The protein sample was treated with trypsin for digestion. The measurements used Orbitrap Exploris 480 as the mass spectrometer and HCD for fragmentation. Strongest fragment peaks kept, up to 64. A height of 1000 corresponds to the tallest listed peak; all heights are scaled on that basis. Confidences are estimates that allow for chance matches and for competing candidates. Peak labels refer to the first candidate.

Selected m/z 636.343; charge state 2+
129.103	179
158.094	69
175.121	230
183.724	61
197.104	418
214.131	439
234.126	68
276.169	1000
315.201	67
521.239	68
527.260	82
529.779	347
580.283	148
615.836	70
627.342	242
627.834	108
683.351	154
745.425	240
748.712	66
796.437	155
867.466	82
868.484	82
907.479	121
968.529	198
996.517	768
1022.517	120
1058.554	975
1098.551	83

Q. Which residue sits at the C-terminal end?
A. The residue is arginine (R).

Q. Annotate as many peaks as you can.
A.
276.169 → y2
1058.554 → y10
996.517 → b10
214.131 → b2
197.104 → b2-NH3
529.779 → y10^2+
627.342 → precursor-H2O^2+
745.425 → y7
175.121 → y1
796.437 → b8
683.351 → b7
627.834 → precursor-NH3^2+
527.260 → b5
867.466 → b9
158.094 → y1-NH3

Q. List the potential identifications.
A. GRPSEGVIAETR, very high, 99%

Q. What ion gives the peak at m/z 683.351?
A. For m/z 683.351, the assignment is b7: the first 7 residues (GRPSEGV), charge 1+.

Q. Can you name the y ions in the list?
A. y1, y2, y7 and y10.

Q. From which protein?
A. BREX-3 system phosphatase PglZ (pglZ, A0A4P6HJP2, Solidesulfovibrio carbinolicus), residues 577 to 588.